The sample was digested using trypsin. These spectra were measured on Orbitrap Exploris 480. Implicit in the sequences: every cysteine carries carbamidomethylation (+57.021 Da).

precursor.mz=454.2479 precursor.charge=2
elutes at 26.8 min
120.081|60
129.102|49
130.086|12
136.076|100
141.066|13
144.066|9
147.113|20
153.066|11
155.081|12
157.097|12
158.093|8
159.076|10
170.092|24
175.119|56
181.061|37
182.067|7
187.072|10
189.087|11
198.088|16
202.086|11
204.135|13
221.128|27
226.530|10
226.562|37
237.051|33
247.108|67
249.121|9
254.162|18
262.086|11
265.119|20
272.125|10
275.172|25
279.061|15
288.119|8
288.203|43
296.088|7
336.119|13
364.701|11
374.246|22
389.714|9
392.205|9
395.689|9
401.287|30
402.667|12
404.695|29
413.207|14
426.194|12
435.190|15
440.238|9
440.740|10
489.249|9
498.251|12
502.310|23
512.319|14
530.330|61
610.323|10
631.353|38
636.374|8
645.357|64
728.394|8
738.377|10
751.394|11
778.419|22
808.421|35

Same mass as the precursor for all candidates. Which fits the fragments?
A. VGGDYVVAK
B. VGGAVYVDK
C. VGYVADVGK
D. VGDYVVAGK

D, i.e. VGDYVVAGK. Series b and y, matched ions: 4 for A, 4 for B, 5 for C and 10 for D.

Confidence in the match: 99%
Explained peaks:
147.113  y1
204.135  y2
275.172  y3
374.246  y4
636.374  y6
751.394  y7
808.421  y8
157.097  b2
272.125  b3
435.190  b4
130.086  y1-NH3
129.102  a2
336.119  int(GDY)
136.076  Imm-Y